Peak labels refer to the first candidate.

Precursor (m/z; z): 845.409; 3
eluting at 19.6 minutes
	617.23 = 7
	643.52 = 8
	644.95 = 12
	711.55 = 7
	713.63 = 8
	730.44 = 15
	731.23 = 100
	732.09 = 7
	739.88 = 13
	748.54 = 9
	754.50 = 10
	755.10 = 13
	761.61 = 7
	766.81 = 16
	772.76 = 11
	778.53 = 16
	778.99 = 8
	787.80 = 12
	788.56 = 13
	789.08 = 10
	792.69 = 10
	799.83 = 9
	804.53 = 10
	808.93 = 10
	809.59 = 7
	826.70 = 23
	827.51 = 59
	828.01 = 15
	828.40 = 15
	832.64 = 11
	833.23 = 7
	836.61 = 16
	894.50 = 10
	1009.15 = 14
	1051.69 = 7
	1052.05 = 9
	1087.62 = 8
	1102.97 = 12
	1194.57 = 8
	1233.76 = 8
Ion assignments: y6 = 617.23; b9 or y24-H2O^3 = 748.54; y24^3 = 754.50; y22^2 = 1052.05; b24^2 = 1102.97; b26^2 = 1194.57
Top hit: TTASASSAANKGGQASTTTHSASQPSK
Probability: 0.90
Modified residues: none | Chemical formula: C100H168N34O43 | Monoisotopic mass: 2533.2005 Da | Intensity explained: 10%

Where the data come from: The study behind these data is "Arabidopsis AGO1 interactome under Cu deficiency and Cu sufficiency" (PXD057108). Organism of origin: Arabidopsis thaliana. Sample conditions: strain: Col-0; material: seedlings; time: 12 days growth; extract: Strep-Tactin affinity purification of TST-AGO1 complexes. Proteins were digested with trypsin. Instrument: Orbitrap Fusion (fragmentation by CID). The fragment scans are low resolution (about ±0.5 m/z).